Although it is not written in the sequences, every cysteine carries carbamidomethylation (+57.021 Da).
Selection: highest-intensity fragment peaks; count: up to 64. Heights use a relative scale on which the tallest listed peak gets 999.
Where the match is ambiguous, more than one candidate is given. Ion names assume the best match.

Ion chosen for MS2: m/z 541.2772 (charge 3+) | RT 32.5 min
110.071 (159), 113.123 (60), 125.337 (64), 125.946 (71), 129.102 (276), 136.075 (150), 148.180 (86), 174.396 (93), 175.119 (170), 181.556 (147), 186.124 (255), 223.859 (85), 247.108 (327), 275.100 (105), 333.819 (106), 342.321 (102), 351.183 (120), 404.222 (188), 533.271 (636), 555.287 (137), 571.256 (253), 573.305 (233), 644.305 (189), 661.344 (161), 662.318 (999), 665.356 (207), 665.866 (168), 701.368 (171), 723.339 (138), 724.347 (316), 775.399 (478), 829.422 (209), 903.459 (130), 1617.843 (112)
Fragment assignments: 175.119 is y1 +R, 404.222 is y3 +QT, 533.271 is y4 +E, 662.318 is y5 +E, 775.399 is y6 +L, 903.459 is y7 +Q, 665.356 is y11 2+, 724.347 is b12 2+, 644.305 is y5-H2O, 275.100 is b2-H2O, 573.305 is b5-H2O, 701.368 is b6-H2O, 351.183 is b6-H2O 2+, 829.422 is b7-H2O, 186.124 is int GK, 136.075 is immonium Y
Best candidate: EYGKLQQLEEQTR, probability 99%
Molecular formula: C69H112N20O25
Calculated monoisotopic mass: 1620.8107 Da
Mass error: -0.6 ppm
Protein match: Bridging integrator 3 (BIN3, Q9NQY0)
Location: 27-39
Organism: Homo sapiens
Observed mass: 1620.810 Da
Order not shown by the fragments: E1-Y2, G3-Q6, Q11-T12

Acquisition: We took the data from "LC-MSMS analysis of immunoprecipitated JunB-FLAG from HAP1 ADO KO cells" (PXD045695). The sample was sourced from Homo sapiens. The study asks whether N-terminal cysteine proteins are acetylated by NatA or oxidised by the oxygen-sensing enzyme ADO. Here, FLAG-tagged JunB was immunoprecipitated from ADO knockout HAP1 cells treated with control siRNA or siRNA against NAA10 or NAA20, with two biological replicates each. The JunB N-terminal acetylation status was then determined by LC-MS/MS. Recorded for this sample: strain: HAP1; material: cells; genotype: ADO knockout, transfected with JUNB-FLAG plasmid; health: chronic myelogenous leukemia derived cell line; treatment: non-targeting control siRNA; dose: 25 nM siRNA; medium: IMDM; extract: JUNB-FLAG immunoprecipitation (Flag-Trap), Arg-C digest. Data were collected with HCD fragmentation on Orbitrap Eclipse.